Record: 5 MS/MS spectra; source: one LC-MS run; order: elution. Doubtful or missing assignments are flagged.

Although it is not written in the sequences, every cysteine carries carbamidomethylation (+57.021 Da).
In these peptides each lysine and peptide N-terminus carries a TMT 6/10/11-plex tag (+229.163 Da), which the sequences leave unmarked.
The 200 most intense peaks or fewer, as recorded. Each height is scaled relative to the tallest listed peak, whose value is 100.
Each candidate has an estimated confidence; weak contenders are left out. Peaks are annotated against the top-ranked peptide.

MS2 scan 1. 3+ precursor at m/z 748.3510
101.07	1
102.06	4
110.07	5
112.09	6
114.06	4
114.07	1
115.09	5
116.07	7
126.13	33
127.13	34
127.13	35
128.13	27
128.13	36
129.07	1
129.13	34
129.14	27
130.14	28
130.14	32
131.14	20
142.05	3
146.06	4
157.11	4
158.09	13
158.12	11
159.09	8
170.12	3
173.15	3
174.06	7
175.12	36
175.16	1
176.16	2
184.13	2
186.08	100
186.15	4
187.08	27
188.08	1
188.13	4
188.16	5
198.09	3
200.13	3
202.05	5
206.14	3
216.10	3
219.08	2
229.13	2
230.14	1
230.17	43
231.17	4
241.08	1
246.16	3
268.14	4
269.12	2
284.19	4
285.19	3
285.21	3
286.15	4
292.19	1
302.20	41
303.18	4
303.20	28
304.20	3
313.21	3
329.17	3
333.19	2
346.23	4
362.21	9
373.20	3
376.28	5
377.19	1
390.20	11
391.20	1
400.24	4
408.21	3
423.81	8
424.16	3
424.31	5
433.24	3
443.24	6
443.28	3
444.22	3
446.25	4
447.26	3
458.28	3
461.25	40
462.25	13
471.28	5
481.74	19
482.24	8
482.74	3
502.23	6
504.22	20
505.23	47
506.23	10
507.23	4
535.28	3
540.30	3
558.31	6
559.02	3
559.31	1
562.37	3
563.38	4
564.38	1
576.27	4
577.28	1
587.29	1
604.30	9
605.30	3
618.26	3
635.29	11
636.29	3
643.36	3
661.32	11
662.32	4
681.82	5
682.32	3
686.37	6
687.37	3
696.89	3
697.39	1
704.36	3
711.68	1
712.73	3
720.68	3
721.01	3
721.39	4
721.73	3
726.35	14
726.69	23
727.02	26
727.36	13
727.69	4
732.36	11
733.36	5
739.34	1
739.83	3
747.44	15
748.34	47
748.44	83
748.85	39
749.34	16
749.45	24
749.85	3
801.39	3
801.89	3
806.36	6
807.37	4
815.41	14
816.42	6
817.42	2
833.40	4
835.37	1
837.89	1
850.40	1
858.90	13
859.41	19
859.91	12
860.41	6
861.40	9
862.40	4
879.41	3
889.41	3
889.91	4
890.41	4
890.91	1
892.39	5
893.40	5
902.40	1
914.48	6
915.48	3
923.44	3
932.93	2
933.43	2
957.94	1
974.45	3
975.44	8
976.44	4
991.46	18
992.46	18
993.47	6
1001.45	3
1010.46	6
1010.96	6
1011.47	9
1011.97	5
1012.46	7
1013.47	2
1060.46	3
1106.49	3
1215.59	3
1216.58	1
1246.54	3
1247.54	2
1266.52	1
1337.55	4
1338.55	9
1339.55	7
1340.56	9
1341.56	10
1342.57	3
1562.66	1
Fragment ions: 175.12: y1 +R, 246.16: y2 +A, 333.19: y3 +S, 461.25: y4 +Q, 576.27: y5 +D, 806.36: y7 +TE, 481.74: y8^2+ +R, 681.82: y11^2+ +VWD, 889.41: y15^2+, 932.93: y16^2+ +S, 535.28: b3 +M[+15.9949]SA, 879.41: b6 +SQE, 157.11: y1-H2O, 158.09: y1-NH3, 229.13: y2-NH3, 443.24: y4-H2O, 444.22: y4-NH3, 1060.46: y9-NH3, 1246.54: y10-NH3, 400.24: b2-CH4SO, 471.28: b3-CH4SO, 558.31: b4-CH4SO, 604.30: b4-H2O, 686.37: b5-CH4SO, 732.36: b5-H2O, 815.41: b6-CH4SO, 861.40: b6-H2O, 914.48: b7-CH4SO, 1215.59: b9-CH4SO, 726.35: precursor-CH4SO^3+, 502.23: internal DRTE, 101.07: imm(Q), 102.06: imm(E), 112.09: imm(R-NH3), 159.09: imm(W), 230.17: cleaved tag, 126.13: reporter ion, 127.13: reporter ion, 127.13: reporter ion, 128.13: reporter ion, 128.13: reporter ion, 129.13: reporter ion, 129.14: reporter ion, 130.14: reporter ion, 130.14: reporter ion, 131.14: reporter ion, 231.17: cleaved tag isotope, 462.25: y4 isotope, 482.24: y8^2+ isotope, 482.74: y8^2+ 2nd isotope, 559.31: b4-CH4SO isotope, 577.28: y5 isotope, 605.30: b4-H2O isotope, 682.32: y11^2+ isotope, 687.37: b5-CH4SO isotope, 726.69: precursor-CH4SO^3+ isotope, 727.02: precursor-CH4SO^3+ 2nd isotope, 727.36: precursor-CH4SO^3+ 3rd isotope, 733.36: b5-H2O isotope, 807.37: y7 isotope, 816.42: b6-CH4SO isotope, 817.42: b6-CH4SO 2nd isotope, 862.40: b6-H2O isotope, 889.91: y15^2+ isotope, 890.41: y15^2+ 2nd isotope, 890.91: y15^2+ 3rd isotope, 915.48: b7-CH4SO isotope, 933.43: y16^2+ isotope, 1216.58: b9-CH4SO isotope, 1247.54: y10-NH3 isotope
Top hit: M[+15.9949]SASQEVWDRTEDQSAR as its M+2 isotope
Match confidence: fairly confident, 90%
Next best: none
Explained intensity: 43%
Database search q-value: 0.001
Protein's organism: Mus musculus

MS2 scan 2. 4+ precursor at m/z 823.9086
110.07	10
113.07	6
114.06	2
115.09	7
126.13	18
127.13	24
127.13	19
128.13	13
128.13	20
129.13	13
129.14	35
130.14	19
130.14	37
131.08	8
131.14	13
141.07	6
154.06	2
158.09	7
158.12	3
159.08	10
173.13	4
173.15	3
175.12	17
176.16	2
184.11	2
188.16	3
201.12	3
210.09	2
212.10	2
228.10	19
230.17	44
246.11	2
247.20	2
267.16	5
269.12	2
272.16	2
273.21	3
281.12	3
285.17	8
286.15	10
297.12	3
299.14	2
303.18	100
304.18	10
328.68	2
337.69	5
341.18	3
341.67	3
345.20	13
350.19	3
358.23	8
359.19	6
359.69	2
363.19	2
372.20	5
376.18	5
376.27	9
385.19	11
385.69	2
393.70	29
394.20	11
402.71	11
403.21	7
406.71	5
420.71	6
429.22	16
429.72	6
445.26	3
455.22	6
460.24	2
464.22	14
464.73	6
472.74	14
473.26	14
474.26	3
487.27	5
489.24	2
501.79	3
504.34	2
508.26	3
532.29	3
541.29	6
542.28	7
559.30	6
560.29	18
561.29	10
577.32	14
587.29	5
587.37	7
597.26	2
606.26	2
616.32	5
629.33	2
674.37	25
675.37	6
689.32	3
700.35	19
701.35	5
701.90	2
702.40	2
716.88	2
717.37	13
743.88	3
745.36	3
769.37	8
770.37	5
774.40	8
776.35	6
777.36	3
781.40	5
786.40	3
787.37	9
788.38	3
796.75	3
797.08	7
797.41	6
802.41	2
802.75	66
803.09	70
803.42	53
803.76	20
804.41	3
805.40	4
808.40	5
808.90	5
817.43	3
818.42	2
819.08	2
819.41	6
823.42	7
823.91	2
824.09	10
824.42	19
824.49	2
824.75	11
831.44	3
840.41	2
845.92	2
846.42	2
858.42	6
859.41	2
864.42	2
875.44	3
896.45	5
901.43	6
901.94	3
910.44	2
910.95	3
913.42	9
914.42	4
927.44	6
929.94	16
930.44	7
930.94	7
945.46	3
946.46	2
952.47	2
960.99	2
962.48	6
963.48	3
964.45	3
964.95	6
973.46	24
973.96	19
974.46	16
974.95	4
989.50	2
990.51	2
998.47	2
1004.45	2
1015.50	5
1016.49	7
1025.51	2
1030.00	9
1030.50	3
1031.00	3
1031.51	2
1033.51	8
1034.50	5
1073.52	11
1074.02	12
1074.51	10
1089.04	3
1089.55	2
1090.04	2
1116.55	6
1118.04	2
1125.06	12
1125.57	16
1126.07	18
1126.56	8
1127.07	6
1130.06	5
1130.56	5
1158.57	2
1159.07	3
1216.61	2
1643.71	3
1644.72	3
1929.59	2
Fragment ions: 175.12: y1 +R, 303.18: y2 +Q, 489.24: y4 +AD, 689.32: y6 +EA, 776.35: y7 +S, 913.42: y8 +H, 743.88: y11^2+ +KSE, 808.40: y12^2+ +E, 901.43: y14^2+ +GE, 929.94: y15^2+ +G, 973.46: y16^2+ +S, 1030.00: y17^2+ +I, 1073.52: y18^2+ +S, 1130.06: y19^2+ +L, 345.20: b1 +D, 717.37: b4 +Q[+0.9840]SR, 359.19: b4^2+, 804.41: b5 +S, 402.71: b5^2+, 875.44: b6 +A, 962.48: b7 +S, 1033.51: b8 +A, 774.40: b14^2+, 158.09: y1-NH3, 285.17: y2-H2O, 286.15: y2-NH3, 964.45: y16-H2O^2+, 964.95: y16-NH3^2+, 700.35: b4-NH3, 350.19: b4-H2O^2+, 786.40: b5-H2O, 787.37: b5-NH3, 393.70: b5-H2O^2+, 394.20: b5-NH3^2+, 858.42: b6-NH3, 429.22: b6-H2O^2+, 945.46: b7-NH3, 472.74: b7-H2O^2+, 1015.50: b8-H2O, 1016.49: b8-NH3, 508.26: b8-H2O^2+, 1216.61: b10-NH3, 131.08: internal SA-CO, 141.07: internal SA-H2O, 159.08: internal SA, 173.13: internal LS-CO, 201.12: internal LS, 228.10: internal SAS-H2O, 246.11: internal SAS, 272.16: internal SAL, 110.07: imm(H), 230.17: cleaved tag, 126.13: reporter ion, 127.13: reporter ion, 127.13: reporter ion, 128.13: reporter ion, 128.13: reporter ion, 129.13: reporter ion, 129.14: reporter ion, 130.14: reporter ion, 130.14: reporter ion, 131.14: reporter ion, 304.18: y2 isotope, 359.69: b4^2+ isotope, 403.21: b5^2+ isotope, 429.72: b6-H2O^2+ isotope, 701.35: b4-NH3 isotope, 777.36: y7 isotope, 788.38: b5-NH3 isotope, 805.40: b5 isotope, 808.90: y12^2+ isotope, 901.94: y14^2+ isotope, 914.42: y8 isotope, 930.44: y15^2+ isotope, 930.94: y15^2+ 2nd isotope, 946.46: b7-NH3 isotope, 963.48: b7 isotope, 973.96: y16^2+ isotope, 974.46: y16^2+ 2nd isotope, 974.95: y16^2+ 3rd isotope, 1030.50: y17^2+ isotope, 1031.00: y17^2+ 2nd isotope, 1031.51: y17^2+ 3rd isotope, 1034.50: b8 isotope, 1074.02: y18^2+ isotope, 1130.56: y19^2+ isotope
Top hit: DQ[+0.9840]SRSASALSISGGEEKSEHSEAADQR as its M+1 isotope
Match confidence: fairly confident, 90%
Next best: none
Explained intensity: 55%

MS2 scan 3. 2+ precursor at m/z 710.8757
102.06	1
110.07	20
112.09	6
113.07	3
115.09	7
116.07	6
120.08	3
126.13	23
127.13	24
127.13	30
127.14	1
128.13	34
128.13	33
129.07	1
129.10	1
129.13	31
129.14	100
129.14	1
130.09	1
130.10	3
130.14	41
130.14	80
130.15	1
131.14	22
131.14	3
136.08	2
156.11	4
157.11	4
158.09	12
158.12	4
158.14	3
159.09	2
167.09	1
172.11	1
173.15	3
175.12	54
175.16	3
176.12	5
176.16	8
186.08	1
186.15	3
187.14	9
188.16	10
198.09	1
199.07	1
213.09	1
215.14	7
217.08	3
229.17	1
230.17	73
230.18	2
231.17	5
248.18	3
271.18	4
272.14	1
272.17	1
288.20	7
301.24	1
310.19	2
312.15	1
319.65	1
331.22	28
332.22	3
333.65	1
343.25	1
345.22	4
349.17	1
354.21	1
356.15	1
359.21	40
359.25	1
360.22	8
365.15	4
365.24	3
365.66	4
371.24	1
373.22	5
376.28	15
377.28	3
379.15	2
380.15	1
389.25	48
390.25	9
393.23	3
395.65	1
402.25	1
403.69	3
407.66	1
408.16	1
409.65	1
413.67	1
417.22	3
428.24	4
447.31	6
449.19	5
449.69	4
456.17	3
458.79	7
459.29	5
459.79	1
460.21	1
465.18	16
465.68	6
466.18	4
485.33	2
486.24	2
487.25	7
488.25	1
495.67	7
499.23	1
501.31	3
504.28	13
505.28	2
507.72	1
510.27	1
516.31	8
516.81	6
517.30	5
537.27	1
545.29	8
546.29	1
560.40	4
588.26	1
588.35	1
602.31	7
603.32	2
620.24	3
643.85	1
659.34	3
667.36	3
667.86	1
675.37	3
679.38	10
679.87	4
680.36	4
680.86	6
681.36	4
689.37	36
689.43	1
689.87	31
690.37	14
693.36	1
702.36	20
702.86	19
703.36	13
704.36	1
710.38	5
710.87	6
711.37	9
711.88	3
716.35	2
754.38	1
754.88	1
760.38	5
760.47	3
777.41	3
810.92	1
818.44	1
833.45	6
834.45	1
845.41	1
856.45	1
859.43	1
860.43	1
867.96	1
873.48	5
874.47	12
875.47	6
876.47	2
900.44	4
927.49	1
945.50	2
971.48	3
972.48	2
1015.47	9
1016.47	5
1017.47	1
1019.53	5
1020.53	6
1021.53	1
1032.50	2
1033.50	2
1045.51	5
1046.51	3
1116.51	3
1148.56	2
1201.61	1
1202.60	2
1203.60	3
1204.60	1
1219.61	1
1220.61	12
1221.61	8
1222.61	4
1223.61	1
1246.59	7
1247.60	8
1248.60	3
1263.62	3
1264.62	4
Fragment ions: 175.12: y1 +R, 288.20: y2 +L, 389.25: y3 +T, 504.28: y4 +D, 818.44: y7 +TGR, 359.21: b1 +E, 545.29: b2 +W, 602.31: b3 +G, 760.38: b5 +TG, 157.11: y1-H2O, 158.09: y1-NH3, 271.18: y2-NH3, 371.24: y3-H2O, 487.25: y4-NH3, 331.22: a1, 517.30: a2, 710.38: precursor^2+, 102.06: imm(E), 112.09: imm(R-NH3), 159.09: imm(W), 230.17: cleaved tag, 126.13: reporter ion, 127.13: reporter ion, 127.13: reporter ion, 127.14: reporter ion, 128.13: reporter ion, 128.13: reporter ion, 129.13: reporter ion, 129.14: reporter ion, 129.14: reporter ion, 130.14: reporter ion, 130.14: reporter ion, 130.15: reporter ion, 131.14: reporter ion, 131.14: reporter ion, 176.12: y1 isotope, 231.17: cleaved tag isotope, 332.22: a1 isotope, 360.22: b1 isotope, 390.25: y3 isotope, 488.25: y4-NH3 isotope, 505.28: y4 isotope, 546.29: b2 isotope
Top hit: EWGTGRDTLR as its M+1 isotope
Match confidence: fairly confident, 90%
Next best: none
Explained intensity: 55%
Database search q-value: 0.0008
Protein's organism: Mus musculus

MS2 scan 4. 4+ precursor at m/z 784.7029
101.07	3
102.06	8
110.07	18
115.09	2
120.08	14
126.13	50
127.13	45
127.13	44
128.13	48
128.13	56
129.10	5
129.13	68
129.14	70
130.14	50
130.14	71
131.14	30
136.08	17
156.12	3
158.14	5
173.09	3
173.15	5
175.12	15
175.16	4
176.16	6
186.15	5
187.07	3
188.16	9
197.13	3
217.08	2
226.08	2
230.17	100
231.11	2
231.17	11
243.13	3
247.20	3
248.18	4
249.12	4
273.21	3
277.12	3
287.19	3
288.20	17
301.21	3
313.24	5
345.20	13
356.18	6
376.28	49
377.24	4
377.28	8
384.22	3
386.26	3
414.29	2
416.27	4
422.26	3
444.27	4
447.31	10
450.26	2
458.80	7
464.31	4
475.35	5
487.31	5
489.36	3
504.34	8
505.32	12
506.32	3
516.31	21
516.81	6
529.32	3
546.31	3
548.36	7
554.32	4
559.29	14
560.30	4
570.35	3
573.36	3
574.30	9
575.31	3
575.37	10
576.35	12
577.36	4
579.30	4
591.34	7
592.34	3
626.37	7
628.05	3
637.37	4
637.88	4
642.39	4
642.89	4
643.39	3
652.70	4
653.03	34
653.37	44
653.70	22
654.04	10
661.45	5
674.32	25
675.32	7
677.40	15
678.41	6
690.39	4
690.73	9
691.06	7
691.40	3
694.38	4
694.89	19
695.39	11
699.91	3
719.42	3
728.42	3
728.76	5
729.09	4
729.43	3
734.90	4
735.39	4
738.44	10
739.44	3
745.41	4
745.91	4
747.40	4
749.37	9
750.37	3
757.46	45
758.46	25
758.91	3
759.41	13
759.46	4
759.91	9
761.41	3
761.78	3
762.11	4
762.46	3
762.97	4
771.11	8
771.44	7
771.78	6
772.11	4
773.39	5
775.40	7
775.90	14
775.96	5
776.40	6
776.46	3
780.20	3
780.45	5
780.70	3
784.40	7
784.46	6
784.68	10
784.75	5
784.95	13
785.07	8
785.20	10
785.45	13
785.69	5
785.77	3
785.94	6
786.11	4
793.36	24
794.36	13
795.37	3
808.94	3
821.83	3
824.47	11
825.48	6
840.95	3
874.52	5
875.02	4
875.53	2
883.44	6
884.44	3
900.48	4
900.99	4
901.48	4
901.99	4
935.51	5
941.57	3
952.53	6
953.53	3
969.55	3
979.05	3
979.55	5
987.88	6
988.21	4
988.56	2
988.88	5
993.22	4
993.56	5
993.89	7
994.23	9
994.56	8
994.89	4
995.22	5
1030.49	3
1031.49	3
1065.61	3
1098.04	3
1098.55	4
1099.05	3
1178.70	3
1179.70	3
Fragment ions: 376.28: y1 +K, 505.32: y2 +E, 576.35: y3 +A, 677.40: y4 +T, 824.47: y5 +F, 952.53: y6 +Q, 1065.61: y7 +I, 1178.70: y8 +I, 874.52: y11^2+ +PKD, 345.20: b1 +D, 444.27: b2 +V, 559.29: b3 +D, 674.32: b4 +D, 773.39: b5 +V, 1030.49: b7 +QE, 694.38: b8^2+ +K, 979.05: b11^2+ +PKD, 653.03: b11^3+, 690.73: b12^3+ +I, 728.42: b13^3+ +I, 771.11: b14^3+ +Q, 487.31: y2-H2O, 935.51: y6-NH3, 883.44: b6-H2O, 416.27: a2, 780.20: precursor-NH3^4+, 570.35: internal PKD, 101.07: imm(Q), 102.06: imm(E), 120.08: imm(F), 230.17: cleaved tag, 126.13: reporter ion, 127.13: reporter ion, 127.13: reporter ion, 128.13: reporter ion, 128.13: reporter ion, 129.13: reporter ion, 129.14: reporter ion, 130.14: reporter ion, 130.14: reporter ion, 131.14: reporter ion, 231.17: cleaved tag isotope, 377.28: y1 isotope, 506.32: y2 isotope, 560.30: b3 isotope, 577.36: y3 isotope, 653.37: b11^3+ isotope, 653.70: b11^3+ 2nd isotope, 654.04: b11^3+ 3rd isotope, 675.32: b4 isotope, 678.41: y4 isotope, 691.06: b12^3+ isotope, 691.40: b12^3+ 2nd isotope, 694.89: b8^2+ isotope, 695.39: b8^2+ 2nd isotope, 728.76: b13^3+ isotope, 729.09: b13^3+ 2nd isotope, 729.43: b13^3+ 3rd isotope, 771.44: b14^3+ isotope, 771.78: b14^3+ 2nd isotope, 772.11: b14^3+ 3rd isotope, 780.45: precursor-NH3^4+ isotope, 780.70: precursor-NH3^4+ 2nd isotope, 825.48: y5 isotope, 875.02: y11^2+ isotope, 875.53: y11^2+ 2nd isotope, 884.44: b6-H2O isotope, 953.53: y6 isotope, 979.55: b11^2+ isotope, 1031.49: b7 isotope, 1179.70: y8 isotope
Top hit: DVDDVQEKPKDIIQFTAEK as its M+1 isotope
Match confidence: confident, 99%
Next best: none
Explained intensity: 60%
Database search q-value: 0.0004
Protein's organism: Mus musculus

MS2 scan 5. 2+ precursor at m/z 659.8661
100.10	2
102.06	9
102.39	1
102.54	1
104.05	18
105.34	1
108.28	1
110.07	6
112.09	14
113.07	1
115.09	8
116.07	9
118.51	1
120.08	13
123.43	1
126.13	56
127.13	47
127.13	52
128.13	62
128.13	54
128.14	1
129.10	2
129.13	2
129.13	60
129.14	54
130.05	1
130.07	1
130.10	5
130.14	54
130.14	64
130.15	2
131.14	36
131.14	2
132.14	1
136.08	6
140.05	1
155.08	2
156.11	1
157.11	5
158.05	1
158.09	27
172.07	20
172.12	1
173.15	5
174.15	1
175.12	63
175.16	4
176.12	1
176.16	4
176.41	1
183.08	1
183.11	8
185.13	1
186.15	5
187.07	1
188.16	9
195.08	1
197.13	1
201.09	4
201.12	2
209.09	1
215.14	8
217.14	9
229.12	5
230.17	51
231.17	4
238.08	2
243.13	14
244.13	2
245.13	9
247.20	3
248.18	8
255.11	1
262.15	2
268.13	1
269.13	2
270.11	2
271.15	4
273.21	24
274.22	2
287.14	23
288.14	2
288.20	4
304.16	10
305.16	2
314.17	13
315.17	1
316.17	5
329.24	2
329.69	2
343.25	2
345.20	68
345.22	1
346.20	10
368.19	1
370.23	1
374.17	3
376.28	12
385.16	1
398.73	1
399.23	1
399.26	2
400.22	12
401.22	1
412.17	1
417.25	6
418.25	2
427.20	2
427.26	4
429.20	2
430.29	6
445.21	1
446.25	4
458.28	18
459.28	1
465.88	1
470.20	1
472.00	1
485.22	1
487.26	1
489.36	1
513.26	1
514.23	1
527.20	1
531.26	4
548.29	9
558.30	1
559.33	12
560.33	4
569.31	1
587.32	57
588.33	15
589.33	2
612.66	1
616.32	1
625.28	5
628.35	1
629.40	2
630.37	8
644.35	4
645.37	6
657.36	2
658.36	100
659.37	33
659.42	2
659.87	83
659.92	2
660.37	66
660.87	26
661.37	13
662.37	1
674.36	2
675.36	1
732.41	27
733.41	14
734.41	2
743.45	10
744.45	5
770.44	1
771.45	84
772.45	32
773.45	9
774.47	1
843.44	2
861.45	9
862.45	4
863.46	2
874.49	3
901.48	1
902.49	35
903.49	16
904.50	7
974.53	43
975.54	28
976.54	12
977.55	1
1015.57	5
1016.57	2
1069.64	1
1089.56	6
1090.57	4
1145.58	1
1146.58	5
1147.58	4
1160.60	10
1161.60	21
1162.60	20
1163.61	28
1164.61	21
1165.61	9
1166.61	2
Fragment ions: -
Top hit: unknown

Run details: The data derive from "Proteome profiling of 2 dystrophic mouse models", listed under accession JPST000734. Derived from Mus musculus. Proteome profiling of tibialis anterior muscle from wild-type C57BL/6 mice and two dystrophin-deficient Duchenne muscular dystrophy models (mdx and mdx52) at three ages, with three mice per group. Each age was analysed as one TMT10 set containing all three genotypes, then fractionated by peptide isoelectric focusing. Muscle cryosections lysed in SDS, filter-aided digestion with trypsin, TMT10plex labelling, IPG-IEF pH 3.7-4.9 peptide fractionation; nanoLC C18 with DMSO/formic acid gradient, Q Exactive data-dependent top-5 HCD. Recorded for this sample: strain: C57BL/6 background; material: tibialis anterior muscle; health: mixed: healthy and Duchenne muscular dystrophy models; multiplexed genotypes: wild type, mdx, mdx52 (3 mice each); fraction: IEF fraction 32. The protease used was trypsin. Tandem mass spectra were obtained on Q Exactive by means of HCD fragmentation.